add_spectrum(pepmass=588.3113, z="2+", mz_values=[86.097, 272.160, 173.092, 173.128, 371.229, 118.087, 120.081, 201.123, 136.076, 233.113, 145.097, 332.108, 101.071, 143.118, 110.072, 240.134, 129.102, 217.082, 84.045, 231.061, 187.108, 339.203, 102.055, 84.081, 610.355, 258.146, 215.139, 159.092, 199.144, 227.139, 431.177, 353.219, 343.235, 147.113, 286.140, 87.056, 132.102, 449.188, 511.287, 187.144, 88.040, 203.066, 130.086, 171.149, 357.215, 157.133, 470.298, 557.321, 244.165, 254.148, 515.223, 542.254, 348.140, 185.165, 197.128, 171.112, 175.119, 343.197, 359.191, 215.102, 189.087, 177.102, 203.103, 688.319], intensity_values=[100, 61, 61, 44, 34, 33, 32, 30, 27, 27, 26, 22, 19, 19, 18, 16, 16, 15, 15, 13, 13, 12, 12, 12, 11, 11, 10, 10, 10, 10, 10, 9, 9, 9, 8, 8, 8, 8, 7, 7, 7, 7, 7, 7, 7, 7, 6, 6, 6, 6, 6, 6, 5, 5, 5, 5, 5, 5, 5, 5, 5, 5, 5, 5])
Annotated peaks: y1 at 118.087, y2 at 233.113, y3 at 348.140, y4 at 449.188, b2 at 173.092, b3 at 272.160, b4 at 371.229, b5 at 470.298, y2-H2O at 215.102, y4-H2O at 431.177, y7-H2O at 688.319, b3-H2O at 254.148, b4-H2O at 353.219, b7-H2O at 610.355, a2 at 145.097, a3 at 244.165, a4 at 343.235, int(VGT-H2O) at 240.134, int(VGT) at 258.146, int(TDD) at 332.108, int(VVGT) at 357.215, int(GTVT) at 359.191, imm. D at 88.040
Peptide candidates:
- TAVVVGTVTDDV - near certain
Mods: none
Intensity explained: 41%
Cleavages seen: 8 of 11
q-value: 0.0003
Species: Mus musculus
Observed mass: 1174.608 Da
Cleavage: one end was not made by the enzyme
Stretches of unproven order: T1-A2, G6-V8

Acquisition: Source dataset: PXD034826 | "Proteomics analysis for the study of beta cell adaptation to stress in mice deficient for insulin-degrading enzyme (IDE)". The sample analysed here came from Mus musculus. Sample conditions: strain: NOD; material: pancreatic islets. The peptides result from digestion with trypsin. Data acquired on timsTOF. Peaks come from MaxQuant's processed lists, in which most multiply charged fragments are given as 1+.